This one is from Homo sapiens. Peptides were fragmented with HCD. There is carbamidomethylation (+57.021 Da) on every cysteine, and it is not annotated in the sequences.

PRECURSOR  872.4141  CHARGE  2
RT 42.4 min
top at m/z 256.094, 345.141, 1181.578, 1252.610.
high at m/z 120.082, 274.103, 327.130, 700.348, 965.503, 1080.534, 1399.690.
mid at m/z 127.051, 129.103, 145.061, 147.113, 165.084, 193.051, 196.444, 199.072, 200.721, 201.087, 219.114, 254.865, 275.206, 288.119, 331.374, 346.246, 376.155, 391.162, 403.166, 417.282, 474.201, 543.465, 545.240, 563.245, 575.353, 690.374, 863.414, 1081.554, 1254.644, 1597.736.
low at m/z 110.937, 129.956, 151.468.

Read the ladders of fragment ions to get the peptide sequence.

For precursor m/z 872.4141 and charge 2+: neutral mass 1742.814 Da.

y fragments, read from the C-terminus, starting with one water and one proton (19.018):
y1 147.113: +128.095 = K
y2 275.206: +128.093 = K
y3 346.246: +71.040 = A
y4 417.282: +71.036 = A
y6 575.353: +158.071 = a gap that could be A + S, or G + T
y7 690.374: +115.021 = D
y9 965.503: +275.129 = a gap that could be F + Q, or K + M(+15.99)
y10 1080.534: +115.031 = D
y11 1181.578: +101.044 = T
y12 1252.610: +71.032 = A
y13 1399.690: +147.080 = F
Going from the last y ion to the whole peptide (MH+): 344.13 = residues left unassigned

b series, N-terminal residue first, counted from a proton (1.007):
b2 145.061: +144.054 = a gap that could be G + S
b3 274.103: +129.042 = E
b4 345.141: +71.038 = A
b6 563.245: +218.104 = a gap that could be A + F

Putting the steps together: [144.054]EAFATD[275.129]D[158.071]AAKK. This is not a full sequence.

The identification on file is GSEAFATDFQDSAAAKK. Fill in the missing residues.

- GS: calculated 144.053, observed 144.054
- FQ: calculated 275.127, observed 275.129
- SA: calculated 158.069, observed 158.071
Whole peptide: calculated 1742.811 Da, measured 1742.814.

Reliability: 99%
Annotated peaks: 120.082: Imm-F, 127.051: b2-H2O, 129.103: y1-H2O, 145.061: b2, 147.113: y1, 201.087: int. EA, 219.114: int. AF, 256.094: b3-H2O, 274.103: b3, 275.206: y2, 288.119: int. SEA, 327.130: b4-H2O, 345.141: b4, 346.246: y3, 391.162: int. DFQ, 417.282: y4, 474.201: b5-H2O, 545.240: b6-H2O, 563.245: b6, 575.353: y6, 690.374: y7, 700.348: y13^2, 863.414: precursor-H2O^2, 965.503: y9, 1080.534: y10, 1181.578: y11, 1252.610: y12, 1399.690: y13